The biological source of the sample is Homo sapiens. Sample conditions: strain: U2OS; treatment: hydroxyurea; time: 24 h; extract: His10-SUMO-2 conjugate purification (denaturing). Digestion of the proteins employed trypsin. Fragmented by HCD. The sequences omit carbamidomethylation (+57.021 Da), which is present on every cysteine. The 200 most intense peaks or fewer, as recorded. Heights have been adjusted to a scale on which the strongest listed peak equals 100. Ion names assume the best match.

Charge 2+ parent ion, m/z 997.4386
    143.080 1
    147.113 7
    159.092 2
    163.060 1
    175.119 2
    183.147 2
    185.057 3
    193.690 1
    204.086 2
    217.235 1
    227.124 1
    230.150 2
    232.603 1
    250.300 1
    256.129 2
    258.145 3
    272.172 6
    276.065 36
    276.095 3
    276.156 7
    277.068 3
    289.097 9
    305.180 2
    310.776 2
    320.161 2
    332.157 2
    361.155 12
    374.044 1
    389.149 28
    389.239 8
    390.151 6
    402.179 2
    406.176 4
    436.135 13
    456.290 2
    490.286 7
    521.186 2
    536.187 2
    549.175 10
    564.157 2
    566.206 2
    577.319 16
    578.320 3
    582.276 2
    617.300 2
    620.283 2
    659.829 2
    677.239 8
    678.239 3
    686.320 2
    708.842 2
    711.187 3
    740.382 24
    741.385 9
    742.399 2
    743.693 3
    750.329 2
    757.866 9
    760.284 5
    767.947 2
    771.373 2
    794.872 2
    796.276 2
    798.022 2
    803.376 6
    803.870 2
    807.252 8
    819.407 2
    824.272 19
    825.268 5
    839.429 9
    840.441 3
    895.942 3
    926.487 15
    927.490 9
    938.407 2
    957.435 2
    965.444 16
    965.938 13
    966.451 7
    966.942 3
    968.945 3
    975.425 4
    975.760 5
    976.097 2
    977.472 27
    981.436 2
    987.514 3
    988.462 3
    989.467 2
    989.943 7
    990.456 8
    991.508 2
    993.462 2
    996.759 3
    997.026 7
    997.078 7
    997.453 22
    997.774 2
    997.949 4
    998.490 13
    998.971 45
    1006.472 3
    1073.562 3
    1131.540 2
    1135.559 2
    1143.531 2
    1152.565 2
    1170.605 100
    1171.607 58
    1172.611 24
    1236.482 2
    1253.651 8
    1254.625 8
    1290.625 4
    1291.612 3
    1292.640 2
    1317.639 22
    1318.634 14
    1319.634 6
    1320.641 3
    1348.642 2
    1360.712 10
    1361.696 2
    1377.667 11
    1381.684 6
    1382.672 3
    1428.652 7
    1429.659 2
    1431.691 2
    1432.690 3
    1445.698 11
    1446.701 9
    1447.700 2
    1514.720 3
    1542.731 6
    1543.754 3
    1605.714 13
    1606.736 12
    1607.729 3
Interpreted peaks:
1170.605 y10
1171.607 y10+i
276.065 b2
389.149 b3
1172.611 y10+2i
740.382 y6
1317.639 y11
824.272 b6
577.319 y5
965.444 prec-CH4SO²⁺
926.487 y8
1318.634 y11+i
965.938 prec-CH4SO²⁺+i
436.135 internal-CQM[Oxidation]
361.155 a3
1445.698 y12
549.175 b4
927.490 y8+i
289.097 internal-CQ
1446.701 y12+i
741.385 y6+i
677.239 b5
389.239 y3
807.252 b6-NH3
147.113 y1
490.286 y4
276.156 y2
803.376 y13²⁺
1319.634 y11+2i
390.151 b3+i
825.268 b6+i
578.320 y5+i
1320.641 y11+3i
277.068 b2+i
678.239 b5+i
258.145 y2-H2O
521.186 a4
1447.700 y12+2i
1236.482 b10-H2O
771.373 y13-CH4SO²⁺
402.179 internal-ICQ
796.276 a6
Shortlist: {"CDICQM[Oxidation]PFSVYSTLEK": "99%"}
PTMs: oxidation on M6; Chemical formula: C85H132N20O29S3; Calculated mass: 1992.8631 Da; Matched intensity: 57%; Backbone bonds with an ion: 12 of 15; Taxon: Homo sapiens